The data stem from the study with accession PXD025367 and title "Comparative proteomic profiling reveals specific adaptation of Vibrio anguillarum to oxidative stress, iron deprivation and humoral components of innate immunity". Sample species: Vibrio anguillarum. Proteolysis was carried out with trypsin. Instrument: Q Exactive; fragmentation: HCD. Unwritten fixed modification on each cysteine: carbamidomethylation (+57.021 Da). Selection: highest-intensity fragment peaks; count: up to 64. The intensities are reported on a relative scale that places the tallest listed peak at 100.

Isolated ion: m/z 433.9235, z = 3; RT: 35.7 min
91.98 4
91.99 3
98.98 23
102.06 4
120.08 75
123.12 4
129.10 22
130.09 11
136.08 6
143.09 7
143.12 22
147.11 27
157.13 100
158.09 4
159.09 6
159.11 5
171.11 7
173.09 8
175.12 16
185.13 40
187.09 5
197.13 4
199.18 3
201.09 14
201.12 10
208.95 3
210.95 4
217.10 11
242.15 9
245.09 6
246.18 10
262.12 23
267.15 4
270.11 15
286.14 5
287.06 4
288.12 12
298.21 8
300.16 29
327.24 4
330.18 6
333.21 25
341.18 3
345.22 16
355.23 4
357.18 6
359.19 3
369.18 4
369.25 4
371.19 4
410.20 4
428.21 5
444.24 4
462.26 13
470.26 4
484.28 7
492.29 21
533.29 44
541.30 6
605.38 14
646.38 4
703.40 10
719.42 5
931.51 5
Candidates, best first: {"AILADLGIAESVK": "99%"}
Chemical formula: C58H102N14O19
Precursor error: +3.2 ppm
Explained intensity: 53%
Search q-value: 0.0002
Protein: Small ribosomal subunit protein uS13 (rpsM, A0A191W6G8)
Taxon: Vibrio anguillarum
Neutral mass: 1298.749 Da
Order taken from the database: A1-I2
Peak annotations:
91.98 4 ?
91.99 3 ?
98.98 23 ?
102.06 4 immonium E
120.08 75 ?
123.12 4 ?
129.10 22 y1-H2O
130.09 11 y1-NH3
136.08 6 ?
143.09 7 ?
143.12 22 ?
147.11 27 y1
157.13 100 a2
158.09 4 ?
159.09 6 ?
159.11 5 ?
171.11 7 ?
173.09 8 ?
175.12 16 ?
185.13 40 b2
187.09 5 ?
197.13 4 ?
199.18 3 ?
201.09 14 ?
201.12 10 ?
208.95 3 ?
210.95 4 ?
217.10 11 ?
242.15 9 int(GIA)
245.09 6 ?
246.18 10 y2
262.12 23 ?
267.15 4 y5++
270.11 15 int(AES-H2O)
286.14 5 int(DLG)
287.06 4 ?
288.12 12 int(AES)
298.21 8 b3
300.16 29 int(LAD)
327.24 4 ?
330.18 6 ?
333.21 25 y3
341.18 3 ?
345.22 16 ?
355.23 4 int(LGIA)
357.18 6 int(ADLG)
359.19 3 ?
369.18 4 ?
369.25 4 b4
371.19 4 int(GIAE)
410.20 4 ?
428.21 5 ?
444.24 4 y4-H2O
462.26 13 y4
470.26 4 ?
484.28 7 b5
492.29 21 ?
533.29 44 y5
541.30 6 ?
605.38 14 ?
646.38 4 y6
703.40 10 y7
719.42 5 ?
931.51 5 y9